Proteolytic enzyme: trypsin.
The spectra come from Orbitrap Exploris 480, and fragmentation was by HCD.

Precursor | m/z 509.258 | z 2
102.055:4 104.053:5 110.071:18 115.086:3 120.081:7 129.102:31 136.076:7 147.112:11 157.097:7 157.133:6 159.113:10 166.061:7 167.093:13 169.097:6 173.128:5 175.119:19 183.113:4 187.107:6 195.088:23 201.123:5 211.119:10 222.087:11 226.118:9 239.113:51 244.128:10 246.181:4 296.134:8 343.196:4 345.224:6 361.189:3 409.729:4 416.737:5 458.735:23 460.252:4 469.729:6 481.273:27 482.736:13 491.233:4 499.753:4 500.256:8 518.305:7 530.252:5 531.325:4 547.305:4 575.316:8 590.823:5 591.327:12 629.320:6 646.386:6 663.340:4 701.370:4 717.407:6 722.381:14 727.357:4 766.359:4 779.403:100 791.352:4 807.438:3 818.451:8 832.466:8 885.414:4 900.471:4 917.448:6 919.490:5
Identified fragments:
175.119 → y_1 +R
345.224 → y_3 +IG
575.316 → y_5 +TE
722.381 → y_6 +F
779.403 → y_7 +G
458.735 → y_8++ +H
239.113 → b_2 +TH
296.134 → b_3 +G
211.119 → a_2
500.256 → precursor-H2O++
167.093 → int(HG-CO)
195.088 → int(HG)
102.055 → imm(E)
110.071 → imm(H)
120.081 → imm(F)
Match: THGFTEIGR (prob. 0.99)
Modifications: none
Theoretical neutral mass: 1016.5039 Da
Share of listed intensity explained: 48%
Backbone bonds with an ion: 6 of 8
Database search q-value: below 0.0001
Neutral mass: 1016.501 Da